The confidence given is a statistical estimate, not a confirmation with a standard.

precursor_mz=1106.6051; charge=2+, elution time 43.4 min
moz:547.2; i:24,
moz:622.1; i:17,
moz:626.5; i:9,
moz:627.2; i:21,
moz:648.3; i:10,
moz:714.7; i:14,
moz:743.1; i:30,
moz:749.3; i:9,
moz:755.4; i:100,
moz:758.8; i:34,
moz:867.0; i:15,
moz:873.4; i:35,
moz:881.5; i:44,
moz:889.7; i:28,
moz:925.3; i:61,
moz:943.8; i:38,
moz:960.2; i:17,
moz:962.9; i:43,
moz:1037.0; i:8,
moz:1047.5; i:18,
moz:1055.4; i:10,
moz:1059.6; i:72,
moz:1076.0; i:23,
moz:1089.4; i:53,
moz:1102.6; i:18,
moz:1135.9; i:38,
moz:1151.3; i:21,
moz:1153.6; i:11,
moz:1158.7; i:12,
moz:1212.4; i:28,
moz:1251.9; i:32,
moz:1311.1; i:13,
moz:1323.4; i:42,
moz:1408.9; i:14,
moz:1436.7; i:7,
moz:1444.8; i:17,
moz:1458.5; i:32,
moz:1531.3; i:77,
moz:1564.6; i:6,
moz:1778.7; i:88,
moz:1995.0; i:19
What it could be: {"RIQEVEGIEVVAINDLTDAK": "very strong, 99%"}
Mods: none
Calculated mass: 2211.1747 Da
Bonds covered: 10 of 19
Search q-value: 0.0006
Protein: Glyceraldehyde-3-phosphate dehydrogenase (C8U37_105161, A0A2T5IN64)
Observed mass: 2211.196 Da
Residues whose order the peaks leave open: R1-V5, G7-I8, A12-I13, N14-D15, T17-D18, A19-K20
Annotated peaks: 547.2 y5; 626.5 b5; 627.2 b11²⁺; 755.4 b6; 925.3 b8; 960.2 y9; 1059.6 y10; 1153.6 b10; 1158.7 y11; 1436.7 b13; 1778.7 b16; 1995.0 b18

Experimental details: The specimen is from Trichococcus patagoniensis. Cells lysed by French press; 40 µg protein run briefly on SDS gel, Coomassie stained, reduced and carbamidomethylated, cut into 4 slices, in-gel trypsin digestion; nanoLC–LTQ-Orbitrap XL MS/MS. The sample: strain: DSM 18806T; material: cells; treatment: growth at 0 °C; extract: French press lysate, in-gel tryptic digest; fraction: gel slice c. The protease used was trypsin. Precursor fragmentation: CID. Fragment tolerance: 0.5 m/z.